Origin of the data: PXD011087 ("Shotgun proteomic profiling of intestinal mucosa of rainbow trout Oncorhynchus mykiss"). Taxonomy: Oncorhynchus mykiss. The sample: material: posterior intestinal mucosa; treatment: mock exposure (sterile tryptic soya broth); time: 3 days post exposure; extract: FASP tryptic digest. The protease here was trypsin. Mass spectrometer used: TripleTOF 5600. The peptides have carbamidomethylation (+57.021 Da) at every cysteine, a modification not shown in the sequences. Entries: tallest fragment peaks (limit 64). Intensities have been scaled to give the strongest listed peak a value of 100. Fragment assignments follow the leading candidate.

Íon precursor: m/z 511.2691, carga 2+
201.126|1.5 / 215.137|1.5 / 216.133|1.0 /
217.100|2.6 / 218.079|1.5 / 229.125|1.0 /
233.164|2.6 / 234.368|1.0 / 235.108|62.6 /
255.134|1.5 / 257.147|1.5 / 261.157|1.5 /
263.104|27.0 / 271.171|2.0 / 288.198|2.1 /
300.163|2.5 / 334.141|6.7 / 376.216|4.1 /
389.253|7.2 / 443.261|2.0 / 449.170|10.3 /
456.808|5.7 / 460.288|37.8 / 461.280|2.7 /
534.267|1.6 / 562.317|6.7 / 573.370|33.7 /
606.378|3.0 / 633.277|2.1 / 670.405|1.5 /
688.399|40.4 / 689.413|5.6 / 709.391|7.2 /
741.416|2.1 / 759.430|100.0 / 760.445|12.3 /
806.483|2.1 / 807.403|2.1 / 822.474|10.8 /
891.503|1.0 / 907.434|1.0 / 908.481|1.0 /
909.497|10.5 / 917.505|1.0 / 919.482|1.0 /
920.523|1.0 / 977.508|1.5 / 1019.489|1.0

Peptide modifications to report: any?
No.

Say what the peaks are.
288.198 = y2 +LR, 389.253 = y3 +T, 460.288 = y4 +A, 573.370 = y5 +I, 688.399 = y6 +D, 759.430 = y7 +A, 263.104 = b2 +DF, 334.141 = b3 +A, 449.170 = b4 +D, 633.277 = b6 +IA, 443.261 = y4-NH3, 741.416 = y7-H2O, 235.108 = a2

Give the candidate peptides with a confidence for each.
{"DFADIATLR": "confident, 99%"}